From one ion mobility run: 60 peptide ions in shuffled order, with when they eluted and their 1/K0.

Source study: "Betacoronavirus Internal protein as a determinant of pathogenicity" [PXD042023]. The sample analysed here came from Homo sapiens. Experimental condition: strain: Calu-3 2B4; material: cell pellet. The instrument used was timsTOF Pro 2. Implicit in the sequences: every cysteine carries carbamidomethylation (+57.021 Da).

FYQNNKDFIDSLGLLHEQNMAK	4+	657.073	41.7	0.965
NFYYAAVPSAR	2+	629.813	31.7	0.947
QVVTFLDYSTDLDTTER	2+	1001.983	45.4	1.184
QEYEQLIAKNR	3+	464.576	20.5	0.783
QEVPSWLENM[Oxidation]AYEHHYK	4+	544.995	31.1	0.818
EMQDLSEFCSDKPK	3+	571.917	26.7	0.870
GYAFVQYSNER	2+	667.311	28.3	0.974
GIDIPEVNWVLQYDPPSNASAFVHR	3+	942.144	51.5	1.056
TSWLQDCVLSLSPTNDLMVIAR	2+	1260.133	54.7	1.349
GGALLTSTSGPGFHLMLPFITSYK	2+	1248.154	52.2	1.437
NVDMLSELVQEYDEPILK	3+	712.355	53.6	0.939
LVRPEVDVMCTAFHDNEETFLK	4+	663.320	41.9	0.967
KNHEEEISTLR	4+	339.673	11.6	0.702
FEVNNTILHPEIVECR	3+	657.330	38.9	0.951
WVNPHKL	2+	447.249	15.8	0.805
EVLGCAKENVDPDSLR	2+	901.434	35.7	1.102
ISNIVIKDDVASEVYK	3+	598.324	35.2	0.848
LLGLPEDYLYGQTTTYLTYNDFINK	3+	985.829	53.8	1.160
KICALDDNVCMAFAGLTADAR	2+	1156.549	44.5	1.287
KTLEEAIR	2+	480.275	14.2	0.835
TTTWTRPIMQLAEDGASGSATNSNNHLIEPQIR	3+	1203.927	41.9	1.351
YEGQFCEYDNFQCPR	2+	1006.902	34.4	1.150
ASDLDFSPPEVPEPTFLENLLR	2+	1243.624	56.5	1.337
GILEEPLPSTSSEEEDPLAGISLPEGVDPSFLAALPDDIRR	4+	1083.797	55.4	1.250
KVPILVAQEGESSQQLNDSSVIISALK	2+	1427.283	44.8	1.478
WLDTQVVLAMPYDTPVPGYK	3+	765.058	51.0	1.012
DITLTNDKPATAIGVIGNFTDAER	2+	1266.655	45.6	1.413
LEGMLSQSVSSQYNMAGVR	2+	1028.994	38.5	1.170
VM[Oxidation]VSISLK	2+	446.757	29.4	0.839
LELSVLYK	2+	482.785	38.0	0.830
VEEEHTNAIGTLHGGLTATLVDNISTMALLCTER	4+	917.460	50.9	1.141
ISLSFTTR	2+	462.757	32.3	0.821
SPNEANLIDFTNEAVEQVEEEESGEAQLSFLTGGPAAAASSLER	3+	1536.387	57.7	1.274
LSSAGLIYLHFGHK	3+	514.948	34.9	0.819
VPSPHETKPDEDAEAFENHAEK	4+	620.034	19.7	0.876
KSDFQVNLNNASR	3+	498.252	21.7	0.809
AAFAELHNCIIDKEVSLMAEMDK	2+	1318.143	47.1	1.427
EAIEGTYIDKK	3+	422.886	17.7	0.749
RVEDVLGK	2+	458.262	14.3	0.814
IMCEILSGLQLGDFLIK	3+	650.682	55.9	0.938
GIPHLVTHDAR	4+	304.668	15.3	0.701
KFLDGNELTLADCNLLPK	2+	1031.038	44.4	1.215
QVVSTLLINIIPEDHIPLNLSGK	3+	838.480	52.2	0.975
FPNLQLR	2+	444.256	34.2	0.806
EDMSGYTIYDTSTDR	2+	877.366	32.7	1.089
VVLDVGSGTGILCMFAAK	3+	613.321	51.6	0.934
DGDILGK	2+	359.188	16.9	0.715
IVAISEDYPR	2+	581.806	28.7	0.907
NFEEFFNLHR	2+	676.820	39.9	0.995
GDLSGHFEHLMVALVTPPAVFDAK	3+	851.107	51.4	1.115
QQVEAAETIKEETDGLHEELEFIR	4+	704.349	43.8	0.981
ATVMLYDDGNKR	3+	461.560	19.4	0.780
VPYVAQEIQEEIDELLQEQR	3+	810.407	57.0	1.025
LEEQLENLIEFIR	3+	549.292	52.7	0.828
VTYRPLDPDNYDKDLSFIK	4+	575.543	41.0	0.890
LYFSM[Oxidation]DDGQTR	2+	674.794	24.3	0.947
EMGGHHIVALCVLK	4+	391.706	28.6	0.793
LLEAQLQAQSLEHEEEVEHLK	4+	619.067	36.0	0.884
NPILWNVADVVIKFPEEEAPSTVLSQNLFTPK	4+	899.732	56.3	1.145
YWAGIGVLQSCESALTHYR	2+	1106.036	44.5	1.339